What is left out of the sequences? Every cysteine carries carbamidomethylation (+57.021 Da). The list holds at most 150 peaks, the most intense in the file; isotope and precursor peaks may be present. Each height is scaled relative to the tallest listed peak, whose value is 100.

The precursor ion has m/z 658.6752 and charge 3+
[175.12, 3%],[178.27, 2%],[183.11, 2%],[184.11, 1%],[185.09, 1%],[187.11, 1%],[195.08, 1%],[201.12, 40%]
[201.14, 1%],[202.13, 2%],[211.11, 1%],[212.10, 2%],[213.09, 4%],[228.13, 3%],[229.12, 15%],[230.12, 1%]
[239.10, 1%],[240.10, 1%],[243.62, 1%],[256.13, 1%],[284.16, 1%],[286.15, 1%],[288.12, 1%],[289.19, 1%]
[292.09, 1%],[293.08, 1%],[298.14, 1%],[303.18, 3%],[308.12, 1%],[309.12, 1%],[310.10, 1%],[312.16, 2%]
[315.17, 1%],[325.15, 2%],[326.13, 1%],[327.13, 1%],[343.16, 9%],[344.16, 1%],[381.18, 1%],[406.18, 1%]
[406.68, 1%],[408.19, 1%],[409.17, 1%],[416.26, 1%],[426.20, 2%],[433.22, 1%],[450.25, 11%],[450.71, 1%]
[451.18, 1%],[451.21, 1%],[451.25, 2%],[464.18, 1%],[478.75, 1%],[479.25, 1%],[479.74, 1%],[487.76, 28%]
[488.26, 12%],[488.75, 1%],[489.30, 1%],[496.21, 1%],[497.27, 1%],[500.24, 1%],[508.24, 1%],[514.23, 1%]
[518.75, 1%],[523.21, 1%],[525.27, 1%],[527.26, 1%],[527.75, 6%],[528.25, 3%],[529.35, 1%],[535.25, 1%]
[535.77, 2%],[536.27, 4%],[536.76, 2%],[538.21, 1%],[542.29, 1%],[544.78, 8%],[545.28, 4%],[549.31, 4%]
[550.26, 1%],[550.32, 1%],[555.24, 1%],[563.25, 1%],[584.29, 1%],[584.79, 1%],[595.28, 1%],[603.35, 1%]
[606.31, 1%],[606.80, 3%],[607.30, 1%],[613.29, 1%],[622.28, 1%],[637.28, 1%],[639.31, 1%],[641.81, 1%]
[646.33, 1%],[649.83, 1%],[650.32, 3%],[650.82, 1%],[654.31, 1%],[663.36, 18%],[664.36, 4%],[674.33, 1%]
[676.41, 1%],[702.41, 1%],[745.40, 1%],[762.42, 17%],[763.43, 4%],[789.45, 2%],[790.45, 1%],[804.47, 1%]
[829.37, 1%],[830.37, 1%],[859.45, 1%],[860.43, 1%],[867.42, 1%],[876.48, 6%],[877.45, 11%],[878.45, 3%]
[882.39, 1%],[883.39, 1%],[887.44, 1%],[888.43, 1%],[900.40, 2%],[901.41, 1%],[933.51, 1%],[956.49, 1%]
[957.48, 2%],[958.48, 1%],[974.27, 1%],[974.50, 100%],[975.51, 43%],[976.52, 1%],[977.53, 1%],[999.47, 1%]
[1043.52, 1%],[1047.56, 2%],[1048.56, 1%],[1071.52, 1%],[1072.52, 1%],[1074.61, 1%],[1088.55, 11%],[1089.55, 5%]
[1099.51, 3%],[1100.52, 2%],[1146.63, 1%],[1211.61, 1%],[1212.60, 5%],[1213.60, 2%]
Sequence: EQANAVSEAVVSSVNTVAAK
Posterior probability: 0.90
Other possibilities: -
PTMs: none
Formula: C82H140N24O32
Monoisotopic mass: 1973.0065 Da
Observed mass: 1973.004 Da
Order not shown by the fragments: E1-A5, S7-E8, T16-V17, A18-K20
What each peak is:
- 201.12: y2-NH3
- 202.13: y2-NH3 13C
- 240.10: b2-H2O
- 289.19: y3
- 489.30: y5
- 496.21: b5-H2O
- 514.23: b5
- 595.28: b6-H2O
- 603.35: y6
- 613.29: b6
- 702.41: y7
- 789.45: y8
- 790.45: y8 13C
- 829.37: b8
- 830.37: b8 13C
- 859.45: y9-NH3
- 876.48: y9
- 882.39: b9-H2O
- 900.40: b9
- 901.41: b9 13C
- 999.47: b10
- 1074.61: y11
Probable second peptide in the scan: DLNPDVNVFQR, 2+, precursor 658.83. Ions: y1 175.12, b2 229.12, y2 303.18, b3 343.16, y3 450.25, y4 549.31, b5 555.24, b6 654.31, y5 663.36, y6 762.42, b8 867.42, y7 877.45, y8 974.50, y9 1088.55

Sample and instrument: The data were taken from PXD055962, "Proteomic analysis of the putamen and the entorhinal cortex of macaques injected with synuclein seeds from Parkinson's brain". The protease used was trypsin. Fragment spectra were generated by HCD and measured on Orbitrap Fusion Lumos.